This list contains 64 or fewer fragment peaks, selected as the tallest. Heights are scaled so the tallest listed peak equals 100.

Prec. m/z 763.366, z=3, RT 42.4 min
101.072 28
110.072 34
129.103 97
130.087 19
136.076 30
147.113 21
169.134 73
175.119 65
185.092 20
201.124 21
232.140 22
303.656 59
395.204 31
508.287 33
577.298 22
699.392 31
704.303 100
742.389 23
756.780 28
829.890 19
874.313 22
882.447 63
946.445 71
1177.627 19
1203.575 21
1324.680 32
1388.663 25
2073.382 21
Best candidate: KAADM[Oxidation]GNPVGQSGLGM[Oxidation]AYLYGR
ID confidence: 90%
Modified residues: oxidation on M5 and oxidation on M16 | Elemental formula: C97H154N28O32S2 | Bond coverage: 9 of 21 | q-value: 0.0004 | Organism: Homo sapiens
Fragment ions:
101.072 28 imm(Q)
110.072 34 unknown
129.103 97 unknown
130.087 19 unknown
136.076 30 imm(Y)
147.113 21 unknown
169.134 73 unknown
175.119 65 y1+
185.092 20 b4-NH3++
201.124 21 unknown
232.140 22 y2+
303.656 59 unknown
395.204 31 y3+
508.287 33 y4+
577.298 22 unknown
699.392 31 unknown
704.303 100 b7+
742.389 23 y6+
756.780 28 unknown
829.890 19 unknown
874.313 22 unknown
882.447 63 y8-CH4SO+
946.445 71 y8+
1177.627 19 unknown
1203.575 21 y11+
1324.680 32 unknown
1388.663 25 y13+
2073.382 21 unknown

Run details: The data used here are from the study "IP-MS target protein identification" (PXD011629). Recorded for this sample: material: SDS-PAGE gel band of immunoprecipitate; treatment: immunoprecipitation with monoclonal antibody; extract: antibody pull-down, in-gel digest. enzyme=trypsin. Peptides were fragmented with HCD.